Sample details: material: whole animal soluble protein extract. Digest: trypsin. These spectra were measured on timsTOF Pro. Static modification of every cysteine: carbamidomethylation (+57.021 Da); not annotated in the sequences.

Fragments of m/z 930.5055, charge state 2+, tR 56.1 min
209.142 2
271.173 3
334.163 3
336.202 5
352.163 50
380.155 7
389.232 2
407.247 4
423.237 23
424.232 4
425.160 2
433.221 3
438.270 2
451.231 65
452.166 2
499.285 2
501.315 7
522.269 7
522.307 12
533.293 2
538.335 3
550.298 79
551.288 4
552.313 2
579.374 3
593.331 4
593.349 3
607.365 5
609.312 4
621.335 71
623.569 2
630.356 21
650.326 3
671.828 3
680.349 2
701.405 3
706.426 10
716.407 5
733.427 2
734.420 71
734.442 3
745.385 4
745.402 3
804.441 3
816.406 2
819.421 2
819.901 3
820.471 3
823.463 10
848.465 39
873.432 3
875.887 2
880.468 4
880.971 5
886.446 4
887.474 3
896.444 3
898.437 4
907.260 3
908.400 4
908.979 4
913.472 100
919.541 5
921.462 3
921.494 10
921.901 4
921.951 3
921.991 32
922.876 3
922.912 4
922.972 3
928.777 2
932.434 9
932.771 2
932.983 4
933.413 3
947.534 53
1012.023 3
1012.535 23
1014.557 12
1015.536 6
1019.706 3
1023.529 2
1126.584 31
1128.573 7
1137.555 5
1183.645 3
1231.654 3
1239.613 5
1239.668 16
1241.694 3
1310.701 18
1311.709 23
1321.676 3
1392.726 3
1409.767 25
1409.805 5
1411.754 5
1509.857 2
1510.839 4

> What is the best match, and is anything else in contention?
VDHVVALNVPADEIVNR
Chance of being right: 99%

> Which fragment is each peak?
501.315 (y4); 630.356 (y5); 745.385 (y6); 913.472 (y8); 1012.535 (y9); 1126.584 (y10); 1239.668 (y11); 1310.701 (y12); 1409.767 (y13); 823.463 (y15++); 880.971 (y16++); 352.163 (b3); 451.231 (b4); 550.298 (b5); 621.335 (b6); 734.420 (b7); 848.465 (b8); 947.534 (b9); 680.349 (b13++); 896.444 (y8-NH3); 433.221 (b4-H2O); 716.407 (b7-H2O); 671.828 (b13-NH3++); 423.237 (a4); 522.307 (a5); 706.426 (a7); 820.471 (a8); 919.541 (a9); 921.494 (precursor-H2O++); 921.991 (precursor-NH3++); 336.202 (internal-HVV); 1311.709 (y12 iso1)

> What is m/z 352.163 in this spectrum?
m/z 352.163, ion b3, the first 3 residues (VDH), charge 1+.

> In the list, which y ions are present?
y4, y5, y6, y8, y9, y10, y11, y12, y13, y15 and y16.